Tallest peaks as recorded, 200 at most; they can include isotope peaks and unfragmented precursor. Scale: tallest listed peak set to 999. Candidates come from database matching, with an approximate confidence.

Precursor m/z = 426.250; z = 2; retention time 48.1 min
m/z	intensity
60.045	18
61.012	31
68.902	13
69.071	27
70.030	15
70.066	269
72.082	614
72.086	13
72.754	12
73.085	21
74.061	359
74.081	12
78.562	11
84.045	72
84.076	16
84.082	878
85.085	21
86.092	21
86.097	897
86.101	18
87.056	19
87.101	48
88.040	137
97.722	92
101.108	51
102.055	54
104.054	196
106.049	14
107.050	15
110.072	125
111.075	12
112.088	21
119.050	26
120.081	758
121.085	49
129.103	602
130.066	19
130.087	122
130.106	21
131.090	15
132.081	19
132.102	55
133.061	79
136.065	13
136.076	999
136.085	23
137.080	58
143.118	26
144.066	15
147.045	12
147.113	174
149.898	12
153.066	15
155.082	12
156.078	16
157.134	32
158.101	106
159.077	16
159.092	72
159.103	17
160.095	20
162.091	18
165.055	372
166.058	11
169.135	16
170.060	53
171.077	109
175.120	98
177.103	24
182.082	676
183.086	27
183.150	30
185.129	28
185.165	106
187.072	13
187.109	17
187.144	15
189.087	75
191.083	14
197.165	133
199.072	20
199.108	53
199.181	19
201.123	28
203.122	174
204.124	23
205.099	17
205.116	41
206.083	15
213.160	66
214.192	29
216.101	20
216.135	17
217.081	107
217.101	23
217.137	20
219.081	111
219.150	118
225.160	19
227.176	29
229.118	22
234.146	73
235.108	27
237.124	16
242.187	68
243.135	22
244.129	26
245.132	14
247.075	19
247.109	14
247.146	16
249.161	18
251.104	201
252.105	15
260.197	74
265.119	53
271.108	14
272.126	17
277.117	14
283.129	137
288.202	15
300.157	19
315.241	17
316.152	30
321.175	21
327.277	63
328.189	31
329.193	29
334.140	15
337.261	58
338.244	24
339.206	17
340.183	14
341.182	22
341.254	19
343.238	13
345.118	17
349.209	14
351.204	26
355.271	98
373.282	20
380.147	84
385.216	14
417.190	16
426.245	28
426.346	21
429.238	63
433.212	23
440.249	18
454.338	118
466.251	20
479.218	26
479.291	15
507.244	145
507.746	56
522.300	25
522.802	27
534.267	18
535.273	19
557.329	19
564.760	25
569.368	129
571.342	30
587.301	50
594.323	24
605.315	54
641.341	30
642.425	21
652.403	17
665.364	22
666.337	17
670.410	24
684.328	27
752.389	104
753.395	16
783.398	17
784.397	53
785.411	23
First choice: KIIVDTY (prob. 0.95)
PTMs: none
Elemental formula: C40H66N8O12
Calculated mass: 850.4800 Da
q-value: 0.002
Precursor neutral mass: 850.485 Da
Termini: one end was not made by the enzyme
Peak labels:
182.082 → y1+ +Y
283.129 → y2+ +T
242.187 → b2+ +KI
355.271 → b3+ +I
454.338 → b4+ +V
569.368 → b5+ +D
670.410 → b6+ +T
265.119 → y2-H2O+
380.147 → y3-H2O+
479.218 → y4-H2O+
225.160 → b2-NH3+
337.261 → b3-H2O+
338.244 → b3-NH3+
652.403 → b6-H2O+
101.108 → a1+
214.192 → a2+
327.277 → a3+
426.346 → a4+
426.245 → parent++
316.152 → int. VDT
328.189 → int. IVD
429.238 → int. IVDT
72.082 → imm V
74.061 → imm T
84.082 → imm K-NH3
86.097 → imm L/I
88.040 → imm D
136.076 → imm Y
73.085 → imm V isotope
85.085 → imm K-NH3 isotope
87.101 → imm L/I isotope
137.080 → imm Y isotope
183.086 → y1+ isotope

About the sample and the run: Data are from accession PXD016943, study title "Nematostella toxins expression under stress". The biological material was derived from Nematostella vectensis. Sample details: material: whole polyps (3 females pooled); strain: North Carolina population; treatment: control (20 °C, normal conditions). Digested with trypsin. Fragmentation by HCD; spectra measured on Q Exactive.